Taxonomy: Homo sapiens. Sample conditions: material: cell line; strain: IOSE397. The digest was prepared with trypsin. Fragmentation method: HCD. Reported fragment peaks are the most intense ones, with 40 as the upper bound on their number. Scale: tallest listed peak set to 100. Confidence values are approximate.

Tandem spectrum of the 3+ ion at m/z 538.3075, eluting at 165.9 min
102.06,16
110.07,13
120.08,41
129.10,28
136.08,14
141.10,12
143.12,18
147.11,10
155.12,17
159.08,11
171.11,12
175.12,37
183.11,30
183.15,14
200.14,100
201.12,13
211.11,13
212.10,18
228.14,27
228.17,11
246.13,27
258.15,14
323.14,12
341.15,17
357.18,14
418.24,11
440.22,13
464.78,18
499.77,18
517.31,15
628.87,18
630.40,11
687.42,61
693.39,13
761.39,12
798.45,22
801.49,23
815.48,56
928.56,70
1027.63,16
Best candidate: NLEASAVIQGLVKDR, 99%
Chemical formula: C69H121N21O23 | Error: +3.9 ppm | Bonds covered: 10 of 14 | Taxon: Homo sapiens | Order taken from the database: N1-L2, A4-A6, K13-D14
Assigned peaks:
  102.06 immonium E
  143.12 internal-AV-CO
  159.08 internal-AS
  171.11 internal-AV
  175.12 y1
  200.14 a2
  211.11 b2-NH3
  228.14 b2
  228.17 internal-VK
  258.15 internal-SAV
  357.18 b3
  418.24 y3
  464.78 y8^2
  517.31 y4
  628.87 y12^2
  630.40 y5
  687.42 y6
  693.39 y13^2
  798.45 y7-NH3
  815.48 y7
  928.56 y8
  1027.63 y9